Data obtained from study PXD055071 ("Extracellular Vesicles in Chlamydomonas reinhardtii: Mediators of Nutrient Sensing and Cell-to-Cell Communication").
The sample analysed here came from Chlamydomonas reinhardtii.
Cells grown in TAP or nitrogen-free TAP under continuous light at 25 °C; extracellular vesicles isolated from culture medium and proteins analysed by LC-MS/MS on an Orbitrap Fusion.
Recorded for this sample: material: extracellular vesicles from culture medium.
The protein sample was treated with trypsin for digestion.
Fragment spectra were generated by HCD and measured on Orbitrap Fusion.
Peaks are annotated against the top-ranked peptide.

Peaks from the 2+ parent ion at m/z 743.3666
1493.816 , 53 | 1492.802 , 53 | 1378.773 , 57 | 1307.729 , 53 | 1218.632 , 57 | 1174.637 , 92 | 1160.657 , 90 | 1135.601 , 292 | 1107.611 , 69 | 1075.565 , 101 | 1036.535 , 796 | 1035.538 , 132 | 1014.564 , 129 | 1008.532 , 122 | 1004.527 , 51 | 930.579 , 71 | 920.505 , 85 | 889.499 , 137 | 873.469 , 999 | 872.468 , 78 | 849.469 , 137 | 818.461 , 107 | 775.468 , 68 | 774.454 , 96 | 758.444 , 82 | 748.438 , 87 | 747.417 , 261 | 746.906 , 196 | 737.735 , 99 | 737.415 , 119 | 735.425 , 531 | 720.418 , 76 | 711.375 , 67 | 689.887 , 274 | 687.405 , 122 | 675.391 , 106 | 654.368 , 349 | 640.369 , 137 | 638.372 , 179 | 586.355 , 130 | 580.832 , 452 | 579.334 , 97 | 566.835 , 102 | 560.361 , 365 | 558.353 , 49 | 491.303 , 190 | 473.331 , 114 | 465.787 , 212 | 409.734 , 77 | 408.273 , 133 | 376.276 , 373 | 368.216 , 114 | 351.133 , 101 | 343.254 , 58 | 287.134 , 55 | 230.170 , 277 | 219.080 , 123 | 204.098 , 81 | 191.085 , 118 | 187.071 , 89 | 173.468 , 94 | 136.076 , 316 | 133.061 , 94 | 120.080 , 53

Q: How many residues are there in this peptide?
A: Residues: 11.

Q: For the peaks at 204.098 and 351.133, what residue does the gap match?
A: The step is 147.035; methionine (M) with oxidation has residue mass 147.035 and matches it.

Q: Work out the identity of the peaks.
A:
133.06	y1
204.10	y2
351.13	y3
343.25	b1
586.36	b3
687.41	b4
758.44	b5
873.47	b6
1036.54	b7
1135.60	b8
187.07	y2-NH3
287.13	y3-CH4SO
1218.63	b9-CH4SO
1008.53	a7
1107.61	a8
136.08	immonium Y
230.17	intact tag

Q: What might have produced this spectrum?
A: [TMT6plex]-LGWTADYVM[Oxidation]AN - firm, 99%

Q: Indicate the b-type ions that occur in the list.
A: b1, b3, b4, b5, b6, b7 and b8.

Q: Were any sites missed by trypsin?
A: The peptide contains none.